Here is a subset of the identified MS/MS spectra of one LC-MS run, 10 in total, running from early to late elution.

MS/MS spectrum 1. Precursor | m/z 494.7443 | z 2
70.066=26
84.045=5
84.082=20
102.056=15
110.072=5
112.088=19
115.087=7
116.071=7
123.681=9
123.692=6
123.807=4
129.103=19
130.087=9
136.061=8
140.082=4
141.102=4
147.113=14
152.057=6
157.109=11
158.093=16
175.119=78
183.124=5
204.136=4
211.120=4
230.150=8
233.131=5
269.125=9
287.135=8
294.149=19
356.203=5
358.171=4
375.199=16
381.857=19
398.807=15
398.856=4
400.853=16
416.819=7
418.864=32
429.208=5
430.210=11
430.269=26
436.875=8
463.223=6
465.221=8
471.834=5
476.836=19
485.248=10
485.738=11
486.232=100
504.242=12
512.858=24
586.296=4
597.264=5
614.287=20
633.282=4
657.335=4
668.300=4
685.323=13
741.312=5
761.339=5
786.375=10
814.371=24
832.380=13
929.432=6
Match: RAQEEAER, 99%
Elemental formula: C38H65N15O16 | Matched intensity: 50% | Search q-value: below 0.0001 | Taxon: Homo sapiens | Measured neutral mass: 987.474 Da
Fragment matches: 175.119 [y1]; 375.199 [y3]; 504.242 [y4]; 633.282 [y5]; 761.339 [y6]; 832.380 [y7]; 356.203 [b3]; 485.248 [b4]; 614.287 [b5]; 685.323 [b6]; 814.371 [b7]; 157.109 [y1-H2O]; 158.093 [y1-NH3]; 287.135 [y2-NH3]; 358.171 [y3-NH3]; 211.120 [b2-NH3]; 597.264 [b5-NH3]; 668.300 [b6-NH3]; 586.296 [a5]; 657.335 [a6]; 786.375 [a7]; 485.738 [parent-H2O 2+]; 486.232 [parent-NH3 2+]; 84.045 [imm E-H2O]; 102.056 [imm E]; 112.088 [imm R-NH3]

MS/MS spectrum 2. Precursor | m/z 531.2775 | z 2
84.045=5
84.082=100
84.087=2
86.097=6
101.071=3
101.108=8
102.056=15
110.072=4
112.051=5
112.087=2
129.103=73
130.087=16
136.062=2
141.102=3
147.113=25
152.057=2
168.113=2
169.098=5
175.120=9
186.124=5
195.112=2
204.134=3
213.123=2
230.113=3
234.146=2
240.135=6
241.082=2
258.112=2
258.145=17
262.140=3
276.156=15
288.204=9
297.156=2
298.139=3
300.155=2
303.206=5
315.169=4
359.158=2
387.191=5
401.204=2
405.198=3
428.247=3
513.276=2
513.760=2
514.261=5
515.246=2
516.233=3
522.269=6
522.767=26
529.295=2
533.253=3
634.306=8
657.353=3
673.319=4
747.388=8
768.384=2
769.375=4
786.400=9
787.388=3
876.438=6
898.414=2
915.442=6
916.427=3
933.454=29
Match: KGELTQEEK, 99%
Elemental formula: C44H76N12O18 | Matched intensity: 85% | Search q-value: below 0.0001 | Taxon: Homo sapiens | Measured neutral mass: 1060.540 Da
Fragment matches: 147.113 [y1]; 276.156 [y2]; 405.198 [y3]; 533.253 [y4]; 634.306 [y5]; 747.388 [y6]; 876.438 [y7]; 933.454 [y8]; 186.124 [b2]; 315.169 [b3]; 428.247 [b4]; 529.295 [b5]; 657.353 [b6]; 786.400 [b7]; 915.442 [b8]; 129.103 [y1-H2O]; 130.087 [y1-NH3]; 258.145 [y2-H2O]; 387.191 [y3-H2O]; 515.246 [y4-H2O]; 516.233 [y4-NH3]; 916.427 [y8-NH3]; 168.113 [b2-H2O]; 169.098 [b2-NH3]; 297.156 [b3-H2O]; 298.139 [b3-NH3]; 768.384 [b7-H2O]; 769.375 [b7-NH3]; 898.414 [b8-NH3]; 101.108 [a1]; 522.269 [parent-H2O 2+]; 522.767 [parent-NH3 2+]; 230.113 [int(TQ)]; 300.155 [int(GEL)]; 359.158 [int(TQE)]; 401.204 [int(GELT)]; 84.045 [imm E-H2O]; 84.082 [imm K-NH3]; 86.097 [imm L/I]; 101.071 [imm Q]; 102.056 [imm E]

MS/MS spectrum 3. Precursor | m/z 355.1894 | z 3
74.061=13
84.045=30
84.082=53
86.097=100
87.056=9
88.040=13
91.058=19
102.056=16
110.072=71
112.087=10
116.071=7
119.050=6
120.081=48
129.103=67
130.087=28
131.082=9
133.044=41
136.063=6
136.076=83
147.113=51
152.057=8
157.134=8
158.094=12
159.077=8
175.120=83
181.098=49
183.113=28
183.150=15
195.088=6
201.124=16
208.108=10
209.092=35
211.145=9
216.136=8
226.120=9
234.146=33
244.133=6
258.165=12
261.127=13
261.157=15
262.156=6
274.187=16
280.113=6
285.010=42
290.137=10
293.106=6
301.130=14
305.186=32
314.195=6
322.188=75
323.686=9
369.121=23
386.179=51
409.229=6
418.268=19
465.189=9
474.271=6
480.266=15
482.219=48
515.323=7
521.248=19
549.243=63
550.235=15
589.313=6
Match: NRDYPLASK, 99%
Elemental formula: C46H74N14O15 | Matched intensity: 44% | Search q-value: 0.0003 | Measured neutral mass: 1062.546 Da
Fragment matches: 147.113 [y1]; 74.061 [y1 2+]; 234.146 [y2]; 305.186 [y3]; 418.268 [y4]; 515.323 [y5]; 258.165 [y5 2+]; 386.179 [b3]; 549.243 [b4]; 129.103 [y1-H2O]; 130.087 [y1-NH3]; 216.136 [y2-H2O]; 201.124 [y4-NH3 2+]; 87.056 [a1]; 521.248 [a4]; 84.082 [imm K-NH3]; 86.097 [imm L/I]; 88.040 [imm D]; 112.087 [imm R-NH3]; 136.076 [imm Y]

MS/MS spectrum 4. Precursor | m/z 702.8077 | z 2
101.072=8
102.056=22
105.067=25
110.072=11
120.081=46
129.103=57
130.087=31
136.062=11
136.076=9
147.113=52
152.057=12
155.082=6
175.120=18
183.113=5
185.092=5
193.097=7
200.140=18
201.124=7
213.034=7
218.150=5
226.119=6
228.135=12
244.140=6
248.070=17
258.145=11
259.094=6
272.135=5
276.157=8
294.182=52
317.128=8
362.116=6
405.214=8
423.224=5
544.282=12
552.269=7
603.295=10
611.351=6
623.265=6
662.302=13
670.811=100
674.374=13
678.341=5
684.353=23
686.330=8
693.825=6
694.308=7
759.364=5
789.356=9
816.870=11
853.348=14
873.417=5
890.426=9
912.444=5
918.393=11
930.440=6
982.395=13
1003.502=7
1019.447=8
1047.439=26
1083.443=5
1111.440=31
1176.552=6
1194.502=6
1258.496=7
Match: RDM[Oxidation]GFTEEEFK, 99%
Elemental formula: C60H89N15O22S | Matched intensity: 57% | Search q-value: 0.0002 | Taxon: Homo sapiens | Measured neutral mass: 1403.601 Da
Fragment matches: 147.113 [y1]; 294.182 [y2]; 423.224 [y3]; 552.269 [y4]; 272.135 [b2]; 623.265 [b5]; 853.348 [b7]; 982.395 [b8]; 1111.440 [b9]; 1258.496 [b10]; 129.103 [y1-H2O]; 130.087 [y1-NH3]; 405.214 [y3-H2O]; 789.356 [b7-CH4SO]; 918.393 [b8-CH4SO]; 1047.439 [b9-CH4SO]; 1194.502 [b10-CH4SO]; 244.140 [a2]; 1083.443 [a9]; 670.811 [parent-CH4SO 2+]; 102.056 [imm E]; 120.081 [imm F]

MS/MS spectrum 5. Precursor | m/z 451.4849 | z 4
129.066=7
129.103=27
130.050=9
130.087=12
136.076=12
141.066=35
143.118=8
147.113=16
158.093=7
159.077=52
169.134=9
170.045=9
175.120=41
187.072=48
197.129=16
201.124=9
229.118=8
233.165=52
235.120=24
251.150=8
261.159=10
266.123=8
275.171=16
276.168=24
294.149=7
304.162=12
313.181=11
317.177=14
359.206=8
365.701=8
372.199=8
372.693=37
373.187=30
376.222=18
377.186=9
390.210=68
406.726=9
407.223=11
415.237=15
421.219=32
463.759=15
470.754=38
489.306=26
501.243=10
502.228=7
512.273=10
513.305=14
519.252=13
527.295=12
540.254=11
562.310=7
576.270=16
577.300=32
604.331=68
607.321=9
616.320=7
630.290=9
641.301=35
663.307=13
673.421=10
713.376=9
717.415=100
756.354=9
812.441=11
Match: VPHLIDHQISSGENTR, 99%
Elemental formula: C76H123N25O26 | Matched intensity: 27% | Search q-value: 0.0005 | Taxon: Homo sapiens | Measured neutral mass: 1801.910 Da
Fragment matches: 175.120 [y1]; 276.168 [y2]; 390.210 [y3]; 519.252 [y4]; 576.270 [y5]; 663.307 [y6]; 197.129 [b2]; 812.441 [b7]; 406.726 [b7 2+]; 470.754 [b8 2+]; 527.295 [b9 2+]; 158.093 [y1-NH3]; 372.199 [y3-H2O]; 373.187 [y3-NH3]; 501.243 [y4-H2O]; 502.228 [y4-NH3]; 169.134 [a2]; 713.376 [int(PHLIDH)]

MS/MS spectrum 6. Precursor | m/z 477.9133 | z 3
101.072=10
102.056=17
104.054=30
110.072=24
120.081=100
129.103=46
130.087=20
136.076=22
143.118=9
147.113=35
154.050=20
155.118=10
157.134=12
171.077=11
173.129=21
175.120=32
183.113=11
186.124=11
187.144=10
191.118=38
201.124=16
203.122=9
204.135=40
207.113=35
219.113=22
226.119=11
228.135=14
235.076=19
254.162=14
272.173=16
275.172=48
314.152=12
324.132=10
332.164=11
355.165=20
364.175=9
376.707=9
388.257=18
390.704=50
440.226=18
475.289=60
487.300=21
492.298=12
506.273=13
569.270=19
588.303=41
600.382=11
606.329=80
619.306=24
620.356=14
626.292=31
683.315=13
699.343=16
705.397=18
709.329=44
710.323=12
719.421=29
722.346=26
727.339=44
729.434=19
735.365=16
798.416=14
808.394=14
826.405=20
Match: RPGEEGTVMSLAGK, 99%
Elemental formula: C59H102N18O21S | Matched intensity: 47% | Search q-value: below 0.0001 | Taxon: Homo sapiens | Measured neutral mass: 1430.718 Da
Fragment matches: 147.113 [y1]; 204.135 [y2]; 275.172 [y3]; 388.257 [y4]; 475.289 [y5]; 606.329 [y6]; 705.397 [y7]; 254.162 [b2]; 440.226 [b4]; 569.270 [b5]; 626.292 [b6]; 727.339 [b7]; 364.175 [b7 2+]; 826.405 [b8]; 129.103 [y1-H2O]; 130.087 [y1-NH3]; 186.124 [y2-H2O]; 709.329 [b7-H2O]; 355.165 [b7-H2O 2+]; 808.394 [b8-H2O]; 699.343 [a7]; 798.416 [a8]; 314.152 [int(TVM-H2O)]; 332.164 [int(TVM)]; 102.056 [imm E]; 104.054 [imm M]

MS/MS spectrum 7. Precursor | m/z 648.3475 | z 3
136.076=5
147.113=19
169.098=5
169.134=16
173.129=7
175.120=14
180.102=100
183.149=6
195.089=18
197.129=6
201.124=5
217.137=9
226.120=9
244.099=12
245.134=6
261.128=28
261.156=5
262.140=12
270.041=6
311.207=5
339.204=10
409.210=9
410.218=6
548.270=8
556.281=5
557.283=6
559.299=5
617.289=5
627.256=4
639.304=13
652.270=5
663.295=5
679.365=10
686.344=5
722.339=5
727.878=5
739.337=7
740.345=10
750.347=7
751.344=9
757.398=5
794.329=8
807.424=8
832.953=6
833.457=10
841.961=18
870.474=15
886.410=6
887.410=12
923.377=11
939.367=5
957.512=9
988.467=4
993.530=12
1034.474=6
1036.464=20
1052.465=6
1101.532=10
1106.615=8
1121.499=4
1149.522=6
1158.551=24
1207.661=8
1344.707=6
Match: IM[Oxidation]PIQHTLSVQSASSTVK, 90%
Elemental formula: C83H143N23O28S | Matched intensity: 23% | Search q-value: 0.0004 | Taxon: Homo sapiens | Measured neutral mass: 1942.021 Da
Fragment matches: 147.113 [y1]; 679.365 [y7]; 807.424 [y8]; 993.530 [y10]; 1106.615 [y11]; 1207.661 [y12]; 1344.707 [y13]; 841.961 [y16 2+]; 261.128 [b2]; 832.953 [y16-H2O 2+]; 197.129 [b2-CH4SO]; 410.218 [b7-H2O 2+]; 339.204 [int(PIQ)]; 833.457 [y16-H2O 2+ isotope]
Probable second peptide in the scan: HGGGTESLFFDK (2+), giving 195.089 [b2]; 262.140 [y2]; 409.210 [y3]; 556.281 [y4]; 739.337 [b8]; 886.410 [b9]

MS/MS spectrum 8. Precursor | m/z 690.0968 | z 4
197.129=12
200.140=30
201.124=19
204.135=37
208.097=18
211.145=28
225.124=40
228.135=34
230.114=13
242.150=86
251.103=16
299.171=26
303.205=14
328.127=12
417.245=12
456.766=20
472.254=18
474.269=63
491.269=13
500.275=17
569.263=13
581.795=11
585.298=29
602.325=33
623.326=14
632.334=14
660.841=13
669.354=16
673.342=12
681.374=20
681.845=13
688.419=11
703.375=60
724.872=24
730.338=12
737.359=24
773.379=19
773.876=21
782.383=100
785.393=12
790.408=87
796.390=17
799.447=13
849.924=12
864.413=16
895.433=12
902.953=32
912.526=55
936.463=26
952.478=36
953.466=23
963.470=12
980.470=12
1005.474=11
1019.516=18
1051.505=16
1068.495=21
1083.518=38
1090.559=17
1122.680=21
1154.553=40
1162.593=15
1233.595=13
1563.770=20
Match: LQPLLNHLSHSYTGQDYSTQGNVGK, 90%
Elemental formula: C120H185N35O40 | Matched intensity: 50% | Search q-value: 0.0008 | Taxon: Homo sapiens | Measured neutral mass: 2756.358 Da
Fragment matches: 204.135 [y2]; 303.205 [y3]; 417.245 [y4]; 474.269 [y5]; 602.325 [y6]; 703.375 [y7]; 790.408 [y8]; 953.466 [y9]; 1068.495 [y10]; 242.150 [b2]; 902.953 [b16 2+]; 585.298 [y6-NH3]; 773.379 [y8-NH3]; 225.124 [b2-NH3]; 799.447 [b7-NH3]; 912.526 [b8-NH3]; 456.766 [b8-NH3 2+]; 200.140 [int(LN-CO)]; 201.124 [int(LS)]; 211.145 [int(PL)]; 228.135 [int(LN)]; 230.114 [int(TQ)]; 251.103 [int(SY)]; 688.419 [int(PLLNHL)]

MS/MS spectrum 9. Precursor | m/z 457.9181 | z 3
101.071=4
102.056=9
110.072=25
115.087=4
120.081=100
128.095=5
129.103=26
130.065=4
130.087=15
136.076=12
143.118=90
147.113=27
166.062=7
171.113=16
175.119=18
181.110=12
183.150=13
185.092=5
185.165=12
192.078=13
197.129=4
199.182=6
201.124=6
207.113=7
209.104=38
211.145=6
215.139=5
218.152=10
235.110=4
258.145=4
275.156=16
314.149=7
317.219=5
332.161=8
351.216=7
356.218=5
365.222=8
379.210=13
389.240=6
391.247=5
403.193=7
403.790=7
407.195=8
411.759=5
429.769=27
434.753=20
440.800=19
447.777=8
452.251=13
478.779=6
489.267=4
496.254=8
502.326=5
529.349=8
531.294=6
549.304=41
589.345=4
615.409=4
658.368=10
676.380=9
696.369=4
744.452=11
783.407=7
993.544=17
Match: GIAHPISFPSFAK, 99%
Elemental formula: C66H98N16O16 | Matched intensity: 67% | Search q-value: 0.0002 | Taxon: Homo sapiens | Measured neutral mass: 1370.732 Da
Fragment matches: 147.113 [y1]; 218.152 [y2]; 365.222 [y3]; 452.251 [y4]; 549.304 [y5]; 275.156 [y5 2+]; 696.369 [y6]; 783.407 [y7]; 993.544 [y9]; 171.113 [b2]; 379.210 [b4]; 589.345 [b6]; 676.380 [b7]; 129.103 [y1-H2O]; 130.087 [y1-NH3]; 201.124 [y2-NH3]; 531.294 [y5-H2O]; 658.368 [b7-H2O]; 143.118 [a2]; 351.216 [a4]; 181.110 [int(AH-CO)]; 183.150 [int(PI-CO)]; 185.092 [int(PS)]; 207.113 [int(SF-CO)]; 209.104 [int(AH)]; 211.145 [int(PI)]; 235.110 [int(SF)]; 314.149 [int(SFP-H2O)]; 332.161 [int(SFP)]; 110.072 [imm H]; 120.081 [imm F]

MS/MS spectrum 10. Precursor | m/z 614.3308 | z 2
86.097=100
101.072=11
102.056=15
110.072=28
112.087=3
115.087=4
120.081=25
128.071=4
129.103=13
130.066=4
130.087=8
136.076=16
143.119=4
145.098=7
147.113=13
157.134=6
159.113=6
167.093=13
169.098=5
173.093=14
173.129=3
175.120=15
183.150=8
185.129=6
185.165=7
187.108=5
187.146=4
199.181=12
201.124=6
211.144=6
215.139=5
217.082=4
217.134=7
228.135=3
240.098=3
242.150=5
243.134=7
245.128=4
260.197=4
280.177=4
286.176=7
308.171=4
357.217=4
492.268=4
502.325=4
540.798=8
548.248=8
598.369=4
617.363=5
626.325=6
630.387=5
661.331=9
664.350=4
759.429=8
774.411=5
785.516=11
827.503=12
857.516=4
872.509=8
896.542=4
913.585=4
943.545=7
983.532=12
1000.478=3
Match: FPPLFPEGPAR, 90%
Elemental formula: C60H86N14O14 | Matched intensity: 35% | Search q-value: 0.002 | Taxon: Homo sapiens | Measured neutral mass: 1226.647 Da
Fragment matches: 175.120 [y1]; 626.325 [y6]; 983.532 [y9]; 492.268 [y9 2+]; 540.798 [y10 2+]; 245.128 [b2]; 217.134 [a2]; 86.097 [imm L/I]; 102.056 [imm E]; 112.087 [imm R-NH3]; 120.081 [imm F]

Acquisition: The biological material was derived from Homo sapiens. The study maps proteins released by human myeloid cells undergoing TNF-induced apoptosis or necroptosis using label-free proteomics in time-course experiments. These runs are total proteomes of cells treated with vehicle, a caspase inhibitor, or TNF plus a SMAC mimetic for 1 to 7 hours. Urea denaturation and sonication, DTT reduction, iodoacetamide alkylation, LysC/trypsin overnight digestion, C18 StageTip cleanup; label-free LC-MS/MS on Orbitrap instruments. Recorded for this sample: time: 1 h; method: label-free. Proteolysis was carried out with trypsin. Tandem mass spectra were obtained by HCD.